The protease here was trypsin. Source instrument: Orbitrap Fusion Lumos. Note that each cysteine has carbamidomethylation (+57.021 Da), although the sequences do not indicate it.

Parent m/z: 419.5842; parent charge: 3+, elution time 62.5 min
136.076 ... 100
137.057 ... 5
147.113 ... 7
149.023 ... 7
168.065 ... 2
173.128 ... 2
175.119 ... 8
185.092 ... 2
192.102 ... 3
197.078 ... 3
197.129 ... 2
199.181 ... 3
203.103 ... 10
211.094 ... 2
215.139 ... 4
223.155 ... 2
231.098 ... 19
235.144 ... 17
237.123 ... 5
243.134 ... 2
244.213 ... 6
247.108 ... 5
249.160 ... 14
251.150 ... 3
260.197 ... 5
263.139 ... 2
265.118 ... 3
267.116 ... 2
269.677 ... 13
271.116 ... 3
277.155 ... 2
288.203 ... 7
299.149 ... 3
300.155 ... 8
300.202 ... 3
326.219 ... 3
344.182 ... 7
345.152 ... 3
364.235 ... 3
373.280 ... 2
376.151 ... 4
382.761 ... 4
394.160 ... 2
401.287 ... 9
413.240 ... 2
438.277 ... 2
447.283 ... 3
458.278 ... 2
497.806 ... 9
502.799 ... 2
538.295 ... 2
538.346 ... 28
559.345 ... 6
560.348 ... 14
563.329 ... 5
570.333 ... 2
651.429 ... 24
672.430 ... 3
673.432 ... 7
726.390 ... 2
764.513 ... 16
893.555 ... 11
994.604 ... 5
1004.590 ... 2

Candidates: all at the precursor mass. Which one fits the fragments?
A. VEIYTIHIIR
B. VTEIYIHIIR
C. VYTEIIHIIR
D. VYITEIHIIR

Choice C (VYTEIIHIIR).

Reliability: secure, 99%
Ion assignments: imm(Y) = 136.076; y(1)+ = 175.119; internal TE-CO = 203.103; internal EI-CO = 215.139; internal IH-CO = 223.155; internal TE = 231.098; a(2)+ = 235.144; internal YT-CO = 237.123; internal EI = 243.134; internal YT-H2O = 247.108; internal IH = 251.150; b(2)+ = 263.139; internal YT = 265.118; y(4)++ = 269.677; y(2)+ = 288.203; y(5)++ = 326.219; internal TEI = 344.182; internal IIH = 364.235; internal YTE-H2O = 376.151; y(6)++ = 382.761; internal YTE = 394.160; y(3)+ = 401.287; y(7)-H2O++ = 438.277; y(7)++ = 447.283; y(8)++ = 497.806; y(4)+ = 538.346; y(9)-H2O++ = 570.333; y(5)+ = 651.429; y(6)+ = 764.513; y(7)+ = 893.555; y(8)+ = 994.604